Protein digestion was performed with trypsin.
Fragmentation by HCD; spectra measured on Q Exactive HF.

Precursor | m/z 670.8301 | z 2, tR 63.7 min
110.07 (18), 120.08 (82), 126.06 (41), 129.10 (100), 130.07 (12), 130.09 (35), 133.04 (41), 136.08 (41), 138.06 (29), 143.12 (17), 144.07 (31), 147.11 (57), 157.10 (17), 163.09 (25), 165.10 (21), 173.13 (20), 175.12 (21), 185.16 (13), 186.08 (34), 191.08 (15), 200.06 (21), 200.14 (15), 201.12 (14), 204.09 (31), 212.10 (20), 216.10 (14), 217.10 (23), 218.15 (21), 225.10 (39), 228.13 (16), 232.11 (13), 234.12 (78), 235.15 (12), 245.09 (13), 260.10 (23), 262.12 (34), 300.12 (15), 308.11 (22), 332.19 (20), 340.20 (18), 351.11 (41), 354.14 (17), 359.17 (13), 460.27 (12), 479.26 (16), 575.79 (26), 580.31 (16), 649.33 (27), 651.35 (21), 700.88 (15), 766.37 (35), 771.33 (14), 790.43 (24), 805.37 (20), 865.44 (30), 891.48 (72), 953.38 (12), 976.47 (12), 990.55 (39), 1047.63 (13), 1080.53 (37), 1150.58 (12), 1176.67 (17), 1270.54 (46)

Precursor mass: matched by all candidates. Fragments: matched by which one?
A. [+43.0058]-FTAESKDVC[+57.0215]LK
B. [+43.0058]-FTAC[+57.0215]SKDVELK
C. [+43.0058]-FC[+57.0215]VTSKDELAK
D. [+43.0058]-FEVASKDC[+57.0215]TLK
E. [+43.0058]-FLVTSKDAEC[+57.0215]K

Candidate C: [+43.0058]-FC[+57.0215]VTSKDELAK. Count the b and y ions that match: 4 for A, 4 for B, 10 for C, 4 for D and 4 for E.

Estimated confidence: fairly confident, 90%
Peaks accounted for:
147.11  y1
218.15  y2
460.27  y4
790.43  y7
891.48  y8
990.55  y9
1150.58  y10
575.79  y10^2
191.08  b1
351.11  b2
129.10  y1-H2O
130.09  y1-NH3
200.14  y2-H2O
201.12  y2-NH3
163.09  a1
120.08  immonium F
133.04  immonium C(cam)